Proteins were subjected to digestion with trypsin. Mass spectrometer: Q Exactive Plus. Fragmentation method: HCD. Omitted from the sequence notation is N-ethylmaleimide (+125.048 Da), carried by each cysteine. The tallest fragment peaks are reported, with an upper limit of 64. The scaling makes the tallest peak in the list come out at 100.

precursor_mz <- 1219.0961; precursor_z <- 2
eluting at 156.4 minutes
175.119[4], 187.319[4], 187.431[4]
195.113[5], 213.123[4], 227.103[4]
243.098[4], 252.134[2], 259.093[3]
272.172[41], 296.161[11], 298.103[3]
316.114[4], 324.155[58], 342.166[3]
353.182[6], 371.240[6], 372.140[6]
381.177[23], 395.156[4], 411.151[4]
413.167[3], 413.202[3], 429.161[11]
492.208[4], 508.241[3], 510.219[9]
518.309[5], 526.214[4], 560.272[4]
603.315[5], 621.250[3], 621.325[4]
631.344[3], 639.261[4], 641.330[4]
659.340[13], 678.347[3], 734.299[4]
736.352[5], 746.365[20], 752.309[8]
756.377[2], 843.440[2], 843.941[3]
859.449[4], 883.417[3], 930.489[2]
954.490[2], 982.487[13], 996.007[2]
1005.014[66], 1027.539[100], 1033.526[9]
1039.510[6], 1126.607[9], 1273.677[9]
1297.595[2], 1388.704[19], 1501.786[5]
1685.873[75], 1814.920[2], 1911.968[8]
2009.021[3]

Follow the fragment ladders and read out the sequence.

Since the precursor at m/z 1219.0961 has charge 2+, its neutral mass is 2436.178 Da.

y ladder (C-terminus first), start = water + proton (19.018):
y1 175.119: +156.101 = R
y2 272.172: +97.053 = P
y3 371.240: +99.068 = V
y4 518.309: +147.069 = F
y5 746.365: +228.056 = C(+125.05)
y6 859.449: +113.084 = L/I
y7 930.489: +71.040 = A
y8 1027.539: +97.050 = P
y9 1126.607: +99.068 = V
y10 1273.677: +147.070 = F
y11 1388.704: +115.027 = D
y12 1501.786: +113.082 = L/I
y14 1685.873: +184.087 = a mass that would fit P + S
y15 1814.920: +129.047 = E
y16 1911.968: +97.048 = P
y17 2009.021: +97.053 = P
From the last y ion to the intact peptide (MH+): 428.16 = a gap, not read here

b-ion ladder, read starting at the N-terminus, from a single proton (1.007):
b2 243.098: +242.091 = a mass that would fit N + Q
b3 372.140: +129.042 = E
b4 429.161: +57.021 = G
b5 526.214: +97.053 = P
b7 752.309: +226.095 = a mass that would fit E + P

From these steps alone: <242.091>EGPPE<184.087>LDFVPALCFVPR. L is written for L/I.

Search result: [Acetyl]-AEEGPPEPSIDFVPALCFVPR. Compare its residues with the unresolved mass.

[Acetyl]-AE weighs 242.090, for the gap of 242.091.
PS weighs 184.085, for the gap of 184.087.
Whole peptide: calculated 2436.167 Da, measured 2436.178.

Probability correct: 99%
Fragment annotation:
1027.54	y8+
1685.87	y14+
1005.01	y17++
324.16	int(PPE)
272.17	y2+
381.18	int(EGPP)
746.37	y5+
1388.70	y11+
659.34	int(PSIDFV)
429.16	b4+
1033.53	y18++
1126.61	y9+
1273.68	y10+
1911.97	y16+
752.31	b7+
371.24	y3+
372.14	b3+
518.31	y4+
1501.79	y12+
195.11	int(PP)
175.12	y1+
411.15	b4-H2O+
316.11	int(EEG)
227.10	int(PE)
560.27	int(PSIDF)
859.45	y6+
734.30	b7-H2O+
526.21	b5+
621.33	int(PPEPSI)
243.10	b2+
298.10	int(EEG-H2O)
843.94	y14++ iso1
413.17	int(EEGP)
413.20	int(PSID)
259.09	int(EE)
2009.02	y17+
508.24	int(PPEPS)
252.13	int(GPP)
843.44	y14++
756.38	int(PALCFV)
930.49	y7+
996.01	y17-H2O++
1814.92	y15+